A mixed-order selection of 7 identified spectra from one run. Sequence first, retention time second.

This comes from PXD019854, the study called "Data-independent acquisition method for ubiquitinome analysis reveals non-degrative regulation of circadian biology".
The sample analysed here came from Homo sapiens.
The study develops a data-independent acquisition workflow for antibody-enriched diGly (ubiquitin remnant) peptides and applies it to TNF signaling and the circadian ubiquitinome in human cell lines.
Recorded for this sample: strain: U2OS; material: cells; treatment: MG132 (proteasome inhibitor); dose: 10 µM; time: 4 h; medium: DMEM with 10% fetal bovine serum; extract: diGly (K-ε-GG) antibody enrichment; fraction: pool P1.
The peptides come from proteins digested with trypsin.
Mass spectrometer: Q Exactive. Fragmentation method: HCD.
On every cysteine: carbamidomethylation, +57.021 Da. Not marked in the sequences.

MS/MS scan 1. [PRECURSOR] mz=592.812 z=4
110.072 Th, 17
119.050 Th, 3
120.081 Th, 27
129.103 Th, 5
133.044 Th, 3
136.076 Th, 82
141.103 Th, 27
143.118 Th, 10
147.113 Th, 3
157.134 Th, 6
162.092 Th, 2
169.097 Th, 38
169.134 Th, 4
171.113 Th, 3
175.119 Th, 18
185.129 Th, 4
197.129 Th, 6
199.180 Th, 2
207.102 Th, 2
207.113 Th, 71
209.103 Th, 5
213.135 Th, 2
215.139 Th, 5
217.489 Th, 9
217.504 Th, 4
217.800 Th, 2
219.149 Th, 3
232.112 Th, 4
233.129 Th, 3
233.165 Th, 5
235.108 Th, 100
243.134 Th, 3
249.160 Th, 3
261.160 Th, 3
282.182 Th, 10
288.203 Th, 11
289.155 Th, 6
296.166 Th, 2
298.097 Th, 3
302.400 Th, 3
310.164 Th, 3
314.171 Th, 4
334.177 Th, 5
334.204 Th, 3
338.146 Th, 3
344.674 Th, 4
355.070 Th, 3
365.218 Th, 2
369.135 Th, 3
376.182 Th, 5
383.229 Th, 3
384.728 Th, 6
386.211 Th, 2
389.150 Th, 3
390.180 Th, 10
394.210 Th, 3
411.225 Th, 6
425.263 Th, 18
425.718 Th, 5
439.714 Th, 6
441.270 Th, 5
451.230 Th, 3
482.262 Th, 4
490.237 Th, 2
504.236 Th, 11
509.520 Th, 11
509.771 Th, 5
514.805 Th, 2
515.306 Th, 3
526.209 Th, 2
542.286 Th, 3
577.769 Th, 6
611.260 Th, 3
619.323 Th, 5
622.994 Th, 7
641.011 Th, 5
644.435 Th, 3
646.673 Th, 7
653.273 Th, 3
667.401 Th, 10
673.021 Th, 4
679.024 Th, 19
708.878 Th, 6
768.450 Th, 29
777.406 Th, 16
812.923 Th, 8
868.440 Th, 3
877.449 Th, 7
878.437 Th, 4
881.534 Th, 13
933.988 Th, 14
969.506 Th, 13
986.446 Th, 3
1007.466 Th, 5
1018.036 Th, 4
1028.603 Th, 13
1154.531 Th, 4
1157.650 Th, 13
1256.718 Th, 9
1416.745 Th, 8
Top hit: YAVPALEAHCVEFLTK[+114.0429]HLR
ID confidence: near certain
What each peak is: 235.11: b2, 136.08: immonium Y, 207.11: a2, 169.10: int(PA), 768.45: y5, 120.08: immonium F, 141.10: int(PA-CO), 679.02: y16+++, 425.26: y3, 175.12: y1, 110.07: immonium H, 777.41: y11++, 933.99: y14++, 969.51: y15++, 1157.65: y8, 1028.60: y7, 881.53: y6, 288.20: y2, 509.52: y16++++, 667.40: y4, 282.18: int(PAL), 143.12: int(AV-CO), 1256.72: y9, 1416.75: y10, 812.92: y12++, 622.99: y14+++, 877.45: y13++, 646.67: y15+++, 411.23: int(PALE), 708.88: y10++, 157.13: int(AL-CO), 197.13: int(VP), 384.73: y5++, 334.18: b3, 441.27: y6++, 509.77: y16++++ isotope, 233.17: int(FL-CO), 619.32: int(PALEAH), 215.14: int(LT), 209.10: int(AH), 1018.04: y16++, 185.13: int(AL), 314.17: int(ALE), 482.26: int(PALEA), 169.13: int(VP-CO), 261.16: int(FL), 868.44: y13-H2O++, 298.10: int(HC), 369.14: int(AHC), 243.13: int(LE), 334.20: y4++, 171.11: int(AV), 542.29: y12+++, 133.04: immonium C(cam), 389.15: int(CVE), 338.15: int(EAH), 451.23: int(LEAH), 526.21: int(HCVE), 514.81: y7++, 213.14: y3++
Eluted at 76.2 min

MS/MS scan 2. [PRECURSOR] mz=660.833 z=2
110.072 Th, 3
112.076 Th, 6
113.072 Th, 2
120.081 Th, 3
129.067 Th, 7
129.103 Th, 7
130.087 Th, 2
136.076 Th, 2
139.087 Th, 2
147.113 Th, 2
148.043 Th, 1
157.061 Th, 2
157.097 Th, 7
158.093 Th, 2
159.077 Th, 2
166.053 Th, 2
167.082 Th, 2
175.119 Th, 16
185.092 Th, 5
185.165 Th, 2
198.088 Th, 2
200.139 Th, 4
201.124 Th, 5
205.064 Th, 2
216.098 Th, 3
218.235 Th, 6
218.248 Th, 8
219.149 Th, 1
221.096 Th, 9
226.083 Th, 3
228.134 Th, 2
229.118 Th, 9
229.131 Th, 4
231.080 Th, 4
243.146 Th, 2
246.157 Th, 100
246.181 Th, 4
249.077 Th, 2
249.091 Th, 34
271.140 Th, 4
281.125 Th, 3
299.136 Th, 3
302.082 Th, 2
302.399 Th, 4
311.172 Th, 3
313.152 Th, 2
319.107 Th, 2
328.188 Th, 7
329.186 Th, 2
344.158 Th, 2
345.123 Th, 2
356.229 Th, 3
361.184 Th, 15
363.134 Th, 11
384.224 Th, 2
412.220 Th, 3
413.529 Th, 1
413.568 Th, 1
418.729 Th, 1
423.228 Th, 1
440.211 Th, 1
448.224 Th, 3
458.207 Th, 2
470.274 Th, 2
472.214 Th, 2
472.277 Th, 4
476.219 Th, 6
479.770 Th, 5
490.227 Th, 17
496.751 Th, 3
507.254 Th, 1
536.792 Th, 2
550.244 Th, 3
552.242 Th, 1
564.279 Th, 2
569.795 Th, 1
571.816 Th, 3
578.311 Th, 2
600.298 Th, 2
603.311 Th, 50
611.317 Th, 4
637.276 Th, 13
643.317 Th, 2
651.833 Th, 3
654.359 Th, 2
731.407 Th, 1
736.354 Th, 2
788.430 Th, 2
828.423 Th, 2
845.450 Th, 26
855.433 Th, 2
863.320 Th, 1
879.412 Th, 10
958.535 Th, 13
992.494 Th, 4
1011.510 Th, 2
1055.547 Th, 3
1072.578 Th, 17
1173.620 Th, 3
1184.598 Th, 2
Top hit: M[+15.9949]TNLK[+114.0429]LEDAR
ID confidence: near certain
What each peak is: 246.16: y2, 603.31: y5, 249.09: b2, 845.45: y6, 490.23: y4, 1072.58: y8, 175.12: y1, 361.18: y3, 958.54: y7, 363.13: b3, 221.10: a2, 476.22: b4, 185.09: b2-CH4SO, 479.77: y7++, 200.14: int(NL-CO), 229.13: y2-NH3, 231.08: b2-H2O, 299.14: b3-CH4SO, 1055.55: y8-NH3, 216.10: int(TN), 356.23: int(LK[+114.0429]), 651.83: p-H2O++, 448.22: a4, 1173.62: y9, 412.22: b4-CH4SO, 578.31: y9-H2O++, 458.21: b4-H2O, 470.27: int(NLK[+114.0429]), 198.09: int(TN-H2O), 536.79: y8++, 345.12: b3-H2O, 344.16: y3-NH3, 228.13: int(NL), 472.21: y4-H2O, 158.09: y1-NH3, 654.36: b5-CH4SO, 1011.51: b8-CH4SO, 600.30: int(K[+114.0429]LED), 828.42: y6-NH3, 423.23: y6++
Eluted at 28.6 min

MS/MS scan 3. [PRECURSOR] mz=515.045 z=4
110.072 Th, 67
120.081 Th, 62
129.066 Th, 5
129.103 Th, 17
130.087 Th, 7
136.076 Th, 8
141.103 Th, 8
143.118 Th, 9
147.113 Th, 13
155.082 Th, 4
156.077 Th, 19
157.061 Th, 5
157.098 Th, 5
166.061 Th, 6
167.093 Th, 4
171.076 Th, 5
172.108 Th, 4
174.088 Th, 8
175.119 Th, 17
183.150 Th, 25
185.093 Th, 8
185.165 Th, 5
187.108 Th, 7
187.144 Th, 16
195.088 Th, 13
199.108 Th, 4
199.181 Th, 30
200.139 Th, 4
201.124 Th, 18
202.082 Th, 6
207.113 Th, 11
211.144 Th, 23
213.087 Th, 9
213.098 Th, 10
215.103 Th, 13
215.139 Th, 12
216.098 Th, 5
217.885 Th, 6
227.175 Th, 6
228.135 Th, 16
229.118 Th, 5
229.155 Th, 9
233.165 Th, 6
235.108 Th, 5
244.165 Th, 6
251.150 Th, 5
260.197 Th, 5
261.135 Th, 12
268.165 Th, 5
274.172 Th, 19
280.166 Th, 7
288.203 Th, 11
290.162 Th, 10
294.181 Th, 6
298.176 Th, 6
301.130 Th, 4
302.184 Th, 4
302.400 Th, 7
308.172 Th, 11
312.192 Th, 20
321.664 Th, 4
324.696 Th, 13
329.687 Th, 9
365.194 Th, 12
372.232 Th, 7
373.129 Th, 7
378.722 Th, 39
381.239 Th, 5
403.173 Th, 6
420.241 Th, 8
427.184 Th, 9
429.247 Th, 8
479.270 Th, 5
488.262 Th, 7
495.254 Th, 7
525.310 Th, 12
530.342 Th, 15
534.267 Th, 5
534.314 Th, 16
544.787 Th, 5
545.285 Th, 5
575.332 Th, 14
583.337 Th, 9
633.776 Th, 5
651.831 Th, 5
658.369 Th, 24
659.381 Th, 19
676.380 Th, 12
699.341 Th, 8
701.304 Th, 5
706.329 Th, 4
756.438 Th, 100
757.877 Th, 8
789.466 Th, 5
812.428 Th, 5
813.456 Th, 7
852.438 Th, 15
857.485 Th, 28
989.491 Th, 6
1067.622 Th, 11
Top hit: GLHGPLTLNSPLTPEK[+114.0429]IR
ID confidence: near certain
What each peak is: 756.44: y5, 110.07: immonium H, 378.72: y5++, 857.49: y6, 658.37: b7-H2O, 312.19: int(PLT), 659.38: y4, 175.12: y1, 534.31: y8++, 530.34: y3, 575.33: b6, 676.38: b7, 525.31: y8-H2O++, 365.19: b4, 288.20: y2, 308.17: b3, 1067.62: y8, 290.16: b3-H2O, 329.69: b7-H2O++, 143.12: a2, 420.24: y6-H2O++, 429.25: y6++, 280.17: int(SPL-H2O), 294.18: int(PLT-H2O), 298.18: int(SPL), 789.47: b8, 268.17: int(GPL)
Eluted at 72.6 min

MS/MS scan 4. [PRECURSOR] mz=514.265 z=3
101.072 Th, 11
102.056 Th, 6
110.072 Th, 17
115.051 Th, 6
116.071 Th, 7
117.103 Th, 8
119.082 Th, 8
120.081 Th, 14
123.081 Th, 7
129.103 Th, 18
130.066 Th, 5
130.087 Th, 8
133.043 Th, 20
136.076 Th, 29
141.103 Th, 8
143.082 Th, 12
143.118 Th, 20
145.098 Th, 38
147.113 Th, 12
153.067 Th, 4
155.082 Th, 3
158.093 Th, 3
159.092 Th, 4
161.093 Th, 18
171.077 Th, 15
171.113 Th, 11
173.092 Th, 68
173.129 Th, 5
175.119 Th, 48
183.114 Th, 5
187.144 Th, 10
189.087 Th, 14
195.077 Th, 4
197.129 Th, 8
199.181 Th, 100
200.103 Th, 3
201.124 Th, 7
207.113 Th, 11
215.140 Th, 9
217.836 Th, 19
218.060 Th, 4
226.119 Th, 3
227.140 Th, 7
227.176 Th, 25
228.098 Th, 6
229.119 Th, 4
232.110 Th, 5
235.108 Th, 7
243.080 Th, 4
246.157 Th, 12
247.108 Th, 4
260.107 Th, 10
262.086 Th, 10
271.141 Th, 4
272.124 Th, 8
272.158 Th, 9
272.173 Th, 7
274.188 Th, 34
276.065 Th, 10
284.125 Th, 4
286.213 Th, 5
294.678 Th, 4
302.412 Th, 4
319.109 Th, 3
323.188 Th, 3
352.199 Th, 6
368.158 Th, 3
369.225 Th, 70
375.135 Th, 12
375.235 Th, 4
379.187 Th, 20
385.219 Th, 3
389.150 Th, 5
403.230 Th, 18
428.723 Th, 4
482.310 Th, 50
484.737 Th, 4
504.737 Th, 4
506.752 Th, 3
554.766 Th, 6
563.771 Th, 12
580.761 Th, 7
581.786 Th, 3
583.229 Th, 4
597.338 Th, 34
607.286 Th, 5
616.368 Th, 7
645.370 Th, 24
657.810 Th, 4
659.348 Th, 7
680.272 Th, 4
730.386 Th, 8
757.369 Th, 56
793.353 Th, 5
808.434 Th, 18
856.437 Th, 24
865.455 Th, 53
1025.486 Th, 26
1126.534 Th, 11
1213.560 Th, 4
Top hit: LLTSTCGYK[+114.0429]EVR
ID confidence: near certain
What each peak is: 199.18: a2, 865.46: y6, 175.12: y1, 274.19: y2, 136.08: immonium Y, 1025.49: y7, 227.18: b2, 645.37: y4, 133.04: immonium C(cam), 403.23: y3, 808.43: y5, 563.77: y8++, 1126.53: y8, 554.77: y8-H2O++, 102.06: immonium E, 607.29: y9++, 504.74: y7-NH3++, 1213.56: y9, 657.81: y10++, 158.09: y1-NH3, 385.22: y3-H2O, 323.19: y4++, 319.11: int(TCG)
Eluted at 38.1 min

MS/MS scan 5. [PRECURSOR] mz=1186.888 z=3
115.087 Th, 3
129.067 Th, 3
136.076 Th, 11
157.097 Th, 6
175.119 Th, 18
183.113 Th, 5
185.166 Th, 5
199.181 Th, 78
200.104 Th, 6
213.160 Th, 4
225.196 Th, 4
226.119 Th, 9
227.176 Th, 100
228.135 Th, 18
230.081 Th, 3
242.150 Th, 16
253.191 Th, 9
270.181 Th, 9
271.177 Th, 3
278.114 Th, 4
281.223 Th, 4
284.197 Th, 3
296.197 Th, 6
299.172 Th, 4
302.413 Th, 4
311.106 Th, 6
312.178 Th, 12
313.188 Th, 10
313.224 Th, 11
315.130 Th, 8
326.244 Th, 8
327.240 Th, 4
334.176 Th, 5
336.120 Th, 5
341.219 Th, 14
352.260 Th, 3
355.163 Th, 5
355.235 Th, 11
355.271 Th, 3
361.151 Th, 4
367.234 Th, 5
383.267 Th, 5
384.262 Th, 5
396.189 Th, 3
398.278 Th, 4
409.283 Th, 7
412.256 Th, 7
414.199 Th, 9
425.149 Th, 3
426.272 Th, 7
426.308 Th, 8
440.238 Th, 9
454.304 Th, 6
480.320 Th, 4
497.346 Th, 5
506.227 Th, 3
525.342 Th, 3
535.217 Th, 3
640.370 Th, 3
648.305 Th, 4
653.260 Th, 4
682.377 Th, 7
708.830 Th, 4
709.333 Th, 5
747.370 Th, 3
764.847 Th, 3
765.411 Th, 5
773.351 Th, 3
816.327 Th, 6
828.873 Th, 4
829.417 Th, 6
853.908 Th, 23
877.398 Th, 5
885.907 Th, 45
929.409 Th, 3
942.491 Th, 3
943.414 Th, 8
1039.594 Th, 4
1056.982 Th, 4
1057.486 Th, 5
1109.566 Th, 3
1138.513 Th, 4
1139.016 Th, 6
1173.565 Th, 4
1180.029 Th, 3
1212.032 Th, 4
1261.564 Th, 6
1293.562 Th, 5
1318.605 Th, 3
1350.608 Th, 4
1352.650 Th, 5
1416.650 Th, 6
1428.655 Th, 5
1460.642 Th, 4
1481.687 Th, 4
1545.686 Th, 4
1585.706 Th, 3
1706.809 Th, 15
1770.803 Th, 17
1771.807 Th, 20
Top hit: LLVGAADGYLYM[+15.9949]YNLDPQEGGECALM[+15.9949]K[+114.0429]QHR
ID confidence: near certain
What each peak is: 227.18: b2, 199.18: a2, 885.91: y14++, 853.91: y14-CH4SO++, 1771.81: y14 isotope, 175.12: y1, 228.14: int(NL), 1770.80: y14, 1706.81: y14-CH4SO, 341.22: int(LVGA), 312.18: y2, 136.08: immonium Y, 270.18: int(LVG), 226.12: int(PQ), 440.24: y3, 315.13: int(QEG), 426.31: a5, 326.24: b3, 943.41: y15++, 682.38: y4, 311.11: int(YM[+15.9949]), 454.30: b5, 1416.65: y11, 1139.02: y18++ isotope, 1261.56: y20-CH4SO++, 200.10: int(GAA), 157.10: int(VG), 829.42: y5, 355.16: int(PQE), 1057.49: y17++ isotope, 383.27: b4, 497.35: a6, 334.18: int(GYL), 185.17: int(LV-CO), 1293.56: y20++, 709.33: y11++ isotope, 1352.65: y11-CH4SO, 336.12: int(DGY), 877.40: y14-NH3++, 765.41: y5-CH4SO, 708.83: y11++, 213.16: int(LV), 1173.57: y8, 828.87: y13-NH3++, 299.17: int(VGAA), 1138.51: y18++, 1481.69: y12-CH4SO, 1545.69: y12, 1056.98: y17++, 1212.03: y19++, 278.11: int(YN), 640.37: b7, 129.07: int(GA), 773.35: y12++, 425.15: int(M[+15.9949]YN), 942.49: y6, 525.34: b6, 506.23: int(YNLD), 1109.57: y8-CH4SO, 1180.03: y19-CH4SO++, 355.27: a4
Eluted at 76.7 min

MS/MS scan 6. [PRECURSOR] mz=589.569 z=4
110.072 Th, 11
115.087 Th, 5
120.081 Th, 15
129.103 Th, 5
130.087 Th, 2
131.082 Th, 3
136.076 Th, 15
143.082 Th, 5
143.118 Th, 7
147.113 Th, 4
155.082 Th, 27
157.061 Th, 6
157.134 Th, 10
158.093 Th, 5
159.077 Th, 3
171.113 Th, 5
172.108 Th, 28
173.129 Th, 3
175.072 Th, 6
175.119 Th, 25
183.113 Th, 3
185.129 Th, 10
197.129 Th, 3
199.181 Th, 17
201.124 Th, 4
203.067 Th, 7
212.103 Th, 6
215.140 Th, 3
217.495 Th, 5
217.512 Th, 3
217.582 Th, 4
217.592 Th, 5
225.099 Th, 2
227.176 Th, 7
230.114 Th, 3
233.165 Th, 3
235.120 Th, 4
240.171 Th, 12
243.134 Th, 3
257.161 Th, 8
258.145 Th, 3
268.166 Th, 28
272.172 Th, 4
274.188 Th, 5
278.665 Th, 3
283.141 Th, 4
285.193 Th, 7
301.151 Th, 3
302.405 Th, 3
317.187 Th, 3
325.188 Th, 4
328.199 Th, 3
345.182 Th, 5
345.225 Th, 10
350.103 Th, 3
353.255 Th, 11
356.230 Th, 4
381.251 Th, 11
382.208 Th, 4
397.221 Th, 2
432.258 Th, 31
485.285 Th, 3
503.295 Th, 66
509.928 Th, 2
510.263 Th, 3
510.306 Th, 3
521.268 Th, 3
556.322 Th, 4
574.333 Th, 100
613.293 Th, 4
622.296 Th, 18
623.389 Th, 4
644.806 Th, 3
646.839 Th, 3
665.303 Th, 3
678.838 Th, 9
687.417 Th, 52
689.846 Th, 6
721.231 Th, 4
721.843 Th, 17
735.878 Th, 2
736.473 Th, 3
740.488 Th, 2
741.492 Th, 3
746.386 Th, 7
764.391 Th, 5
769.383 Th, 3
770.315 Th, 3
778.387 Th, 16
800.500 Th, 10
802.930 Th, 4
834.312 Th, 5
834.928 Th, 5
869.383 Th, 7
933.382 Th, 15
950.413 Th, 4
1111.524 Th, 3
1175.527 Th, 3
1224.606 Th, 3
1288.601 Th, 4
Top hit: SDM[+15.9949]M[+15.9949]SHLVK[+114.0429]IPGIIIAASAVR
ID confidence: near certain
What each peak is: 574.33: y6, 503.30: y5, 687.42: y7, 432.26: y4, 268.17: int(IPG), 155.08: int(PG), 175.12: y1, 721.84: b12++, 199.18: int(II-CO), 778.39: b13++, 933.38: b8, 381.25: int(IPGI), 110.07: immonium H, 345.23: y3, 800.50: y8, 157.13: int(IA-CO), 185.13: int(IA), 257.16: y2-NH3, 227.18: int(II), 869.38: b8-CH4SO, 203.07: b2, 143.12: int(GI-CO), 212.10: int(AAS-H2O), 175.07: a2, 834.93: b14++, 274.19: y2, 834.31: b7, 115.09: int(AA-CO), 143.08: int(AA), 158.09: y1-NH3, 171.11: int(GI), 1288.60: b10, 721.23: b6, 556.32: y6-H2O, 356.23: int(K[+114.0429]I), 1175.53: b9, 770.32: b7-CH4SO, 510.31: int(K[+114.0429]IPG), 485.29: y5-H2O, 769.38: b13-H2O++, 350.10: b3, 230.11: int(AAS), 301.15: int(AASA), 278.67: y6-H2O++, 131.08: int(AS-CO), 1224.61: b10-CH4SO, 328.20: y3-NH3, 258.15: int(SAV), 159.08: int(AS), 1111.52: b9-CH4SO, 644.81: b10++, 225.10: int(SH)
Eluted at 79.7 min

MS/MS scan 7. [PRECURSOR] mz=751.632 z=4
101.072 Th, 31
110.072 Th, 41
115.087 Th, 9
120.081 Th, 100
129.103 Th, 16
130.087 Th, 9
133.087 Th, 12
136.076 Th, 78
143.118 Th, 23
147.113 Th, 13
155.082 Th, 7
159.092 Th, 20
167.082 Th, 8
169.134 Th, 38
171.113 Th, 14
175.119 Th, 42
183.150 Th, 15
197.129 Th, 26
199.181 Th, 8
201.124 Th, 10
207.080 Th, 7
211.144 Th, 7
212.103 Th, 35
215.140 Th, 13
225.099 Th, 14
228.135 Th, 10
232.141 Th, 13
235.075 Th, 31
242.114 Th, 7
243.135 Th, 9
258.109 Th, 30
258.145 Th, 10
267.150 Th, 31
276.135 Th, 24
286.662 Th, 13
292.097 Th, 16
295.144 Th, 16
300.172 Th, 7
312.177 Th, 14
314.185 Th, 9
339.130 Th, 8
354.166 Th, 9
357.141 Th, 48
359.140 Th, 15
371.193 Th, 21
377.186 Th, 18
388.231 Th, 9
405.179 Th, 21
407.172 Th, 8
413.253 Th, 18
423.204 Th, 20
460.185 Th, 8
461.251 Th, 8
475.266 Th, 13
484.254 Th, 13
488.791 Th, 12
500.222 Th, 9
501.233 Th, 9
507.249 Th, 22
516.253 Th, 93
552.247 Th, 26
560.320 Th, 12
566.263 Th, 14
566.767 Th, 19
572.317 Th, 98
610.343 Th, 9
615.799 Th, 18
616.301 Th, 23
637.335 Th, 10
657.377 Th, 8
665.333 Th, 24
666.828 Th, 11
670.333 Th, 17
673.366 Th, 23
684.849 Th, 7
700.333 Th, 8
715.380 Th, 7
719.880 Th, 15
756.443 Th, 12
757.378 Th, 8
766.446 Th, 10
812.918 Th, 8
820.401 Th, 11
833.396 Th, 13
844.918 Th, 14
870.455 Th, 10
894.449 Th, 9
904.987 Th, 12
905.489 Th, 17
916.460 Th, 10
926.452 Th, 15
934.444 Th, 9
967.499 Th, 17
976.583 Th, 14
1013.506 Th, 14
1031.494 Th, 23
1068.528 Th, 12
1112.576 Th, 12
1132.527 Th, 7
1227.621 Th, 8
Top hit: FFQELPGSDPVFK[+114.0429]AVPVPNM[+15.9949]TPSGVGR
ID confidence: near certain
What each peak is: 120.08: immonium F, 572.32: y6, 516.25: y10++, 357.14: int(PGSD), 175.12: y1, 101.07: immonium Q, 267.15: a2, 552.25: b4, 665.33: b5, 673.37: y7, 1031.49: y10, 507.25: y10-H2O++, 371.19: int(QEL), 405.18: int(FQE), 423.20: b3, 413.25: int(K[+114.0429]AV), 967.50: y10-CH4SO, 295.14: b2, 359.14: int(PNM[+15.9949]), 232.14: y2, 484.25: y10-CH4SO++, 475.27: y5, 286.66: y6++, 1112.58: y21-H2O++, 756.44: int(PVFK[+114.0429]AV), 560.32: int(VFK[+114.0429]A), 820.40: y8, 637.34: a5, 388.23: y4, 934.44: y9, 314.19: y3-NH3, 460.19: int(PNM[+15.9949]T), 1227.62: y12, 461.25: int(FK[+114.0429]A), 657.38: int(PVFK[+114.0429]A), 242.11: int(PGS)
Eluted at 82.8 min